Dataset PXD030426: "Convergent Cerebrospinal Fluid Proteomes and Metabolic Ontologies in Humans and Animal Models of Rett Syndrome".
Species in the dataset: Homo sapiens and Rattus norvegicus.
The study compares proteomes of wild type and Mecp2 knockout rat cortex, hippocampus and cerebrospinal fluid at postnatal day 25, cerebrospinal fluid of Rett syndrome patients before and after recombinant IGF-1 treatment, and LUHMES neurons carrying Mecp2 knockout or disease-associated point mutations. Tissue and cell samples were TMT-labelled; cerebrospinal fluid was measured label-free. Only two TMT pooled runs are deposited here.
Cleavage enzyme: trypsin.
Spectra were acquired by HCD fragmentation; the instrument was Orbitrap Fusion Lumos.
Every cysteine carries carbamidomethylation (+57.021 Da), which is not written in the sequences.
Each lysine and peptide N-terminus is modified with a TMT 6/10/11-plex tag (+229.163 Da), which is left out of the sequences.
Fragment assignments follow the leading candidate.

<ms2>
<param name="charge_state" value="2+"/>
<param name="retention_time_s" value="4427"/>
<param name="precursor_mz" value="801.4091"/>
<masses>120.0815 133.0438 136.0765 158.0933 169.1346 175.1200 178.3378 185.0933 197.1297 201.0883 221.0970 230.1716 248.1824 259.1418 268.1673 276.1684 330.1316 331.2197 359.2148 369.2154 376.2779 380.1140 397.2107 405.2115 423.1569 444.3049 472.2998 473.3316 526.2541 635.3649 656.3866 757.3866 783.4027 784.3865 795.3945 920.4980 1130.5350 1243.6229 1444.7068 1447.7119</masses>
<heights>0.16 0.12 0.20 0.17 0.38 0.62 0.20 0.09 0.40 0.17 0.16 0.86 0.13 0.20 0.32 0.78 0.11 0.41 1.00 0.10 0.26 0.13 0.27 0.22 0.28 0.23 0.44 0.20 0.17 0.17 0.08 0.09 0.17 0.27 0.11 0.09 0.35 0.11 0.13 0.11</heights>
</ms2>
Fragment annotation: 175.1200 -> y1+ +R, 1130.5350 -> y9+, 1243.6229 -> y10+ +I, 359.2148 -> b1+ +E, 472.2998 -> b2+ +I, 656.3866 -> b4+ +PS, 920.4980 -> b6+ +YT, 158.0933 -> y1-NH3+, 331.2197 -> a1+, 444.3049 -> a2+, 120.0815 -> Imm-F, 133.0438 -> Imm-C(cam), 136.0765 -> Imm-Y, 230.1716 -> tag ion
Assignment: EIPSYTFSCIR
Certainty: 0.90
Explained intensity: 46%; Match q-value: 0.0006; Neutral mass: 1600.804 Da; Order not shown by the fragments: P3-S4, Y5-T6, F7-I10